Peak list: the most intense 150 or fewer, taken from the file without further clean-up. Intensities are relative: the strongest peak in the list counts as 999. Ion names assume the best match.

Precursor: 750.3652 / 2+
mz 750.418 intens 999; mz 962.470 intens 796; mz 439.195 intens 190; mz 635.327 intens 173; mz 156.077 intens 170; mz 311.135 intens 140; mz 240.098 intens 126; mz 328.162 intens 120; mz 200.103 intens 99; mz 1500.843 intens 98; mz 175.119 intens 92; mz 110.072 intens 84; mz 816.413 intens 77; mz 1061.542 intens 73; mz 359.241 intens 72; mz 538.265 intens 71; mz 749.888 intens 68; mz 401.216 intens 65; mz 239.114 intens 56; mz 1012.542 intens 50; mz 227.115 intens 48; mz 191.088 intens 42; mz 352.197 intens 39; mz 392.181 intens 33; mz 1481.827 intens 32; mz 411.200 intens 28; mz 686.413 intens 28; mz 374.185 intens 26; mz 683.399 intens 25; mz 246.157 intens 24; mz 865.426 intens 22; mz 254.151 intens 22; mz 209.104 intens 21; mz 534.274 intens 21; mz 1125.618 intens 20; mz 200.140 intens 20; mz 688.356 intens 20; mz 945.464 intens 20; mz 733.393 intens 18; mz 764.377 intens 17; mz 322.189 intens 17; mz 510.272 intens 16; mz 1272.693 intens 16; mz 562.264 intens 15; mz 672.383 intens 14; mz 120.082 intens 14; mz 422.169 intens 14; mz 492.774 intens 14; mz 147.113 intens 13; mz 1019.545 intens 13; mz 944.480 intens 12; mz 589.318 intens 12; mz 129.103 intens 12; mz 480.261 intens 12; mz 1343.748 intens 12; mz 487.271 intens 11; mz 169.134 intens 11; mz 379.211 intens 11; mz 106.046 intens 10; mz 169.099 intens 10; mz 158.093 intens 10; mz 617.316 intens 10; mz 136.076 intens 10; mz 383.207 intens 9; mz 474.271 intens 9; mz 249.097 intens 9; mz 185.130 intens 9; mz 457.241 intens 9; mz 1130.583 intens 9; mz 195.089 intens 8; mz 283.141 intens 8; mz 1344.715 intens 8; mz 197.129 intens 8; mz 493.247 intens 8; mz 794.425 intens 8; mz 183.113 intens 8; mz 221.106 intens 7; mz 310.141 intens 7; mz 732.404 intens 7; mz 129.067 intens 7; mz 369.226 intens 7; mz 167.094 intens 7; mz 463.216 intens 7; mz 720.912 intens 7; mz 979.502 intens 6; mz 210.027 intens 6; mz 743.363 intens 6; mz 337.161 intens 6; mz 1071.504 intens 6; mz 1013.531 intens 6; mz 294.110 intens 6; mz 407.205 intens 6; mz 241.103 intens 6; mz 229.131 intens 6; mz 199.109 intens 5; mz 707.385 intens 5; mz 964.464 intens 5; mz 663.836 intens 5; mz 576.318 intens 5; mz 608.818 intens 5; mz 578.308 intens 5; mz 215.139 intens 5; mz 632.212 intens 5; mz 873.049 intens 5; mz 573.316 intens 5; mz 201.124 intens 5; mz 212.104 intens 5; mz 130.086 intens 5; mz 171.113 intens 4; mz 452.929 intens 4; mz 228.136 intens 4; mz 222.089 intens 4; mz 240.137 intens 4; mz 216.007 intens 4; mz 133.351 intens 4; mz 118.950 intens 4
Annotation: 175.119 y(1) +R | 401.216 y(3) +PE | 764.377 y(6) +EPH | 865.426 y(7) +T | 1061.542 y(9) +VP | 240.098 b(2) +(pyro)-QQ | 311.135 b(3) +A | 439.195 b(4) +Q | 538.265 b(5) +V | 635.327 b(6) +P | 962.470 b(9) +TEP | 158.093 y(1)-NH3 | 383.207 y(3)-H2O | 944.480 y(8)-H2O | 945.464 y(8)-NH3 | 222.089 b(2)-H2O | 294.110 b(3)-NH3 | 422.169 b(4)-NH3 | 617.316 b(6)-H2O | 212.104 a(2) | 283.141 a(3) | 411.200 a(4) | 510.272 a(5) | 169.134 int VP-CO | 171.113 int PT-CO | 197.129 int VP | 199.109 int PT | 200.103 int QA | 200.140 int QV-CO | 228.136 int QV | 328.162 int QAQ | 562.264 int PTEPH | 110.072 imm H | 241.103 b(2) iso1
Candidate sequences:
1. (pyro)-QQAQVPTEPHPER (0.99)
Mods: cyclisation to pyroglutamate on the N-terminus
Chemical formula: C64H98N20O22
Calculated mass: 1498.7165 Da
Share of listed intensity explained: 48%
Backbone bonds with an ion: 9 of 12
Protein: Cell division protein SepF (sepF2, A0ABY3Z9D7)
Measured neutral mass: 1498.716 Da
Stretches of unproven order: Q1-Q2, E8-P9, P11-E12

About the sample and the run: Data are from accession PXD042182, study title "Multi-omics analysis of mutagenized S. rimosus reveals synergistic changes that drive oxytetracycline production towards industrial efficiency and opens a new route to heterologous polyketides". The material is from Streptomyces rimosus subsp. rimosus. Sample details: material: cells. The digesting enzyme was trypsin. Source instrument: Q Exactive HF. The peak lists were processed by MaxQuant, which moves fragments of known charge to their 1+ m/z.